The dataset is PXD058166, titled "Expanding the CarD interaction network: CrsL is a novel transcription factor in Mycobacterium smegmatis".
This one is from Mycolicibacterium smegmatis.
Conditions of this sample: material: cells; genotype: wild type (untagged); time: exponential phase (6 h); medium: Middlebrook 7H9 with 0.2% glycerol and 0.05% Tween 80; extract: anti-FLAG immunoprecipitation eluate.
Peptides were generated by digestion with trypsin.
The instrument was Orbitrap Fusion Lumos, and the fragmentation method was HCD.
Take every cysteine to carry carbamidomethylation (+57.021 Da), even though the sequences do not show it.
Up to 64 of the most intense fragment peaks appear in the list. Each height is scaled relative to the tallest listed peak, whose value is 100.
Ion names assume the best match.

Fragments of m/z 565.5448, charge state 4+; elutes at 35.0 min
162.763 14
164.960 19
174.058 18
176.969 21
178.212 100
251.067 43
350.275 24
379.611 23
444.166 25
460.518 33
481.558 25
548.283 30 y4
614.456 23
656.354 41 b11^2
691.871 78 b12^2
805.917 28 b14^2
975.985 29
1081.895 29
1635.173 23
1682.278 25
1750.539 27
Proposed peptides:
  RVLETGQREELAPMTPFER: 60%
Measured neutral mass: 2258.150 Da